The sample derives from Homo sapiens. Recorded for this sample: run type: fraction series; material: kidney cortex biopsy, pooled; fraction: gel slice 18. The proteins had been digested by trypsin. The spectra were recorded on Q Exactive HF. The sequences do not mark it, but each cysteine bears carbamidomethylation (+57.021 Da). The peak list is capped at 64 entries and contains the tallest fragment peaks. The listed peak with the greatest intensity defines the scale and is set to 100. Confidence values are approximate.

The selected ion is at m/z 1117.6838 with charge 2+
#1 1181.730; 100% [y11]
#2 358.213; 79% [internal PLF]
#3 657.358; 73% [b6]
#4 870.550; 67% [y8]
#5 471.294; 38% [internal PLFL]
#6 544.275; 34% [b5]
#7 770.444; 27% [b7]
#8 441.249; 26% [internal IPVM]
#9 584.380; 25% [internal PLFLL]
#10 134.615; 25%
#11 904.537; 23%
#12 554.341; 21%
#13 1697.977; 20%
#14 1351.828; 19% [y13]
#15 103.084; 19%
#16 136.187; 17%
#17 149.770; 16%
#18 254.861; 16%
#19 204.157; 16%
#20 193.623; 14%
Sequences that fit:
1. ADPLFLLIGLPTIPVMLILGK (probable)
Elemental formula: C109H184N22O25S; Error: +0.3 ppm; Explained intensity: 73%; Protein match: E3 ubiquitin-protein ligase MARCHF5 (MARCHF5, Q9NX47); Taxon: Homo sapiens; Neutral mass: 2233.353 Da; Residues whose order the peaks leave open: A1-F5, G9-L10, P11-I13, P14-K21